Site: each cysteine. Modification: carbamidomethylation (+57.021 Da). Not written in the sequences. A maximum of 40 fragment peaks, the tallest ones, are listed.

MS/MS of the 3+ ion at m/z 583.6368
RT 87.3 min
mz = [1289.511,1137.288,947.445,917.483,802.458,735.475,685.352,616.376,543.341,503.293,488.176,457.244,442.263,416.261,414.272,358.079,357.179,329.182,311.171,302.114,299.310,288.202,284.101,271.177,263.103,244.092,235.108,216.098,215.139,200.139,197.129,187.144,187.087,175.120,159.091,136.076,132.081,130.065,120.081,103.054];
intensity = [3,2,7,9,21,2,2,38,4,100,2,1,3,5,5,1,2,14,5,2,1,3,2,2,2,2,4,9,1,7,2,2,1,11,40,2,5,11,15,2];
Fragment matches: [(175.120, "y1"), (288.202, "y2"), (416.261, "y3"), (503.293, "y4"), (616.376, "y5"), (802.458, "y6"), (917.483, "y7"), (215.139, "b2"), (329.182, "b3"), (442.263, "b4"), (685.352, "b6"), (947.445, "b8"), (271.177, "y2-17"), (197.129, "b2-18"), (311.171, "b3-18"), (187.144, "a2"), (414.272, "a4"), (216.098, "int(TN)"), (235.108, "int(DF-28)"), (244.092, "int(QD)"), (263.103, "int(DF)"), (302.114, "int(DW)"), (357.179, "int(IQD)"), (120.081, "imm. F"), (159.091, "imm. W")]
Assignment: ITNIQDFDWISQLR
Confidence in the match: 0.99
Modified residues: none
Molecular formula: C79H121N21O24
Calculated mass: 1747.8893 Da
Explained intensity: 87%
Cleavages seen: 11 of 13
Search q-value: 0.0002
Source protein: Dynein, axonemal, heavy chain 3, isoform D (Dnah3, Q9VZ77)
Residues: 1583-1596
Measured neutral mass: 1747.889 Da

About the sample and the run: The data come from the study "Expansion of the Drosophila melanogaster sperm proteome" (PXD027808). Sample from Drosophila melanogaster. Experimental condition: strain: w1118; material: sperm from seminal vesicles; time: 7 days old; medium: cornmeal medium. The digestion used trypsin. Instrument: Q Exactive.